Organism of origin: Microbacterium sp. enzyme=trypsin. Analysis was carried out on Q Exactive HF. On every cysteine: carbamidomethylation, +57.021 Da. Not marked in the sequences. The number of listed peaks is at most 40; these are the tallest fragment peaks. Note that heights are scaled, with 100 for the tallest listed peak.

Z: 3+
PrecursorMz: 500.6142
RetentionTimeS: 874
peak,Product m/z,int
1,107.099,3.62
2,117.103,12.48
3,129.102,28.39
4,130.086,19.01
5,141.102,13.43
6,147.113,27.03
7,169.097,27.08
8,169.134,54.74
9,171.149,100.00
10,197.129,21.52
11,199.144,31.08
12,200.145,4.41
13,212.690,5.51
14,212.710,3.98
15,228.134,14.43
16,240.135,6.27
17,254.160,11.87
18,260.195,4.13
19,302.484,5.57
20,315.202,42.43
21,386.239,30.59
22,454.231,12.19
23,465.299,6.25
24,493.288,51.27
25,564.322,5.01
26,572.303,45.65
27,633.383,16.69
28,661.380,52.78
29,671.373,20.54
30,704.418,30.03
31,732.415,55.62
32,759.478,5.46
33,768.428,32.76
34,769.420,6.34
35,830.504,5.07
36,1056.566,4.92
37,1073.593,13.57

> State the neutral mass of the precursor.
Neutral mass = 3 × (m/z − 1.00728) = 1498.821 Da.

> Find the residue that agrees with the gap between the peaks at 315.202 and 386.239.
A residue mass of 71.037, that of alanine (A), matches the observed gap of 71.037.

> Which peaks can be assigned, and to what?
ion	m/z
y1+ +K	147.113
y3+ +PA	315.202
y4+ +A	386.239
y6+ +AD	572.303
y7+ +V	671.373
y8+ +P	768.428
b2+ +PR	254.160
b5+ +PAA	493.288
b7+ +PA	661.380
b8+ +A	732.415
y1-H2O+	129.102
y1-NH3+	130.086
a7+	633.383
a8+	704.418
int PA-CO	141.102
int PA	169.097
int PV-CO	169.134
int PV	197.129
int PAA	240.135
int PVADA	454.231

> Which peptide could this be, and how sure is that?
PRPAAPAAPVADAPAK (99%)